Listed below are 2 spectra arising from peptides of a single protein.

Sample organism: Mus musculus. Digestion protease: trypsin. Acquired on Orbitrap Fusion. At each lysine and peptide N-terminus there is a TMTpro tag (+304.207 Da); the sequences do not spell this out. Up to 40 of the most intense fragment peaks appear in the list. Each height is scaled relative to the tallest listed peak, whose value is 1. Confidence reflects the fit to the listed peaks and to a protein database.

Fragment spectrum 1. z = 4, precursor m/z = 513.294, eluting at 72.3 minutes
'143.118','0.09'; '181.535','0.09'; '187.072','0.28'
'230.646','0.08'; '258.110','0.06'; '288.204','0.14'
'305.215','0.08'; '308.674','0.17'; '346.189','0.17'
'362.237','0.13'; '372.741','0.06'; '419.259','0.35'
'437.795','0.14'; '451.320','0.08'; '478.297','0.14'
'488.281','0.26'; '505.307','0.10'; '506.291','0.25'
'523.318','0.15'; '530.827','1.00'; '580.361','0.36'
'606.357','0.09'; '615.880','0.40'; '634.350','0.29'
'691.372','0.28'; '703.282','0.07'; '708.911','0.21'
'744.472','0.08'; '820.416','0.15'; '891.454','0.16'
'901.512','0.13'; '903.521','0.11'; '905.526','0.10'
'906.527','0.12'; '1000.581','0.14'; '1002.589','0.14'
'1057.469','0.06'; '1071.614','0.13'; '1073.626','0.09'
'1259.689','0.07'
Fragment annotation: 187.072 [int GE], 258.110 [int GEA], 305.215 [tag ion], 362.237 [b1], 372.741 [y4-NH3++], 419.259 [b2], 437.795 [y5++], 451.320 [y1], 478.297 [a3], 488.281 [b3-H2O], 506.291 [b3], 530.827 [y7++], 580.361 [y8++], 606.357 [a4], 615.880 [y9++], 634.350 [b4], 691.372 [b5], 708.911 [y11++], 744.472 [y4-NH3], 820.416 [b6], 891.454 [b7]
Best hit: GGSQGEAVGELPRGK 99%

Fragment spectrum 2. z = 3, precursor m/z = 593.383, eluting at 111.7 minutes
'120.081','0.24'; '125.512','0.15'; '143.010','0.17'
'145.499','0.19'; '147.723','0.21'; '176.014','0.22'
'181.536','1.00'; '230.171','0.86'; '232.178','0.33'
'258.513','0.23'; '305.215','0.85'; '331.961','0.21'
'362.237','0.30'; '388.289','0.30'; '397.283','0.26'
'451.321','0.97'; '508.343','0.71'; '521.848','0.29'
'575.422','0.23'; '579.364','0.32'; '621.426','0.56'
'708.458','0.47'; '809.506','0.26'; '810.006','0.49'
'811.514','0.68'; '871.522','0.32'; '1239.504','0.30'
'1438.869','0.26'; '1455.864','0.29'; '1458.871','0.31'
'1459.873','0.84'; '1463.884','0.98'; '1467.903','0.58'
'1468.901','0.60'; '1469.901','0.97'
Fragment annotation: 305.215 [tag ion], 362.237 [b1], 451.321 [y1], 508.343 [y2], 579.364 [b5++], 621.426 [y3], 708.458 [y4], 871.522 [y5]
Best hit: GKLYSLGK 99%

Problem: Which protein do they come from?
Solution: 2',3'-cyclic-nucleotide 3'-phosphodiesterase (Cnp, P16330).

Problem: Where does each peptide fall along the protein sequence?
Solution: GGSQGEAVGELPRGK (356-370), GKLYSLGK (369-376).

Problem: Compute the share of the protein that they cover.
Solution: The covered part amounts to 21 of 420 residues (5%).